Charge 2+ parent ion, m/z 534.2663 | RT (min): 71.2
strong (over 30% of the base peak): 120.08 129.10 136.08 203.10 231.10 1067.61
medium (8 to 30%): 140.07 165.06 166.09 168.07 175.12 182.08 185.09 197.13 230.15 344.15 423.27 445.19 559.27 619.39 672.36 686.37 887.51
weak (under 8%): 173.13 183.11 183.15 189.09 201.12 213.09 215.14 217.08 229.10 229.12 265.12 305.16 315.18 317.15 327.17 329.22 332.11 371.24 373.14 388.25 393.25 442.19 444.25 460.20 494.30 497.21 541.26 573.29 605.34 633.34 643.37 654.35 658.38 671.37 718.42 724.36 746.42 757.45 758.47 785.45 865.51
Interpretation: TEIDDTKVF (prob. 99%)
Modified residues: none
Formula: C47H74N10O18
Error: -0.2 ppm
Explained intensity: 29%
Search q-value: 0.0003
Observed mass: 1066.518 Da
Fragment matches:
120.08: imm(F)
166.09: y1
203.10: a2
213.09: b2-H2O
231.10: b2
329.22: internal TKV
332.11: internal DDT
344.15: internal IDD
393.25: y3
444.25: internal DTKV
445.19: internal IDDT
460.20: internal DDTK
494.30: y4
724.36: y6

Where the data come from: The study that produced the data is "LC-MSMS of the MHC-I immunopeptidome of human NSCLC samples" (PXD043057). The origin of the sample is Homo sapiens. Experimental condition: material: lung tumor tissue; clinical group: non-small cell lung carcinoma; extract: MHC class I immunoprecipitation (W6/32), eluted peptides. No protease step here; the peptides were measured undigested. Mass spectrometer: orbitrap.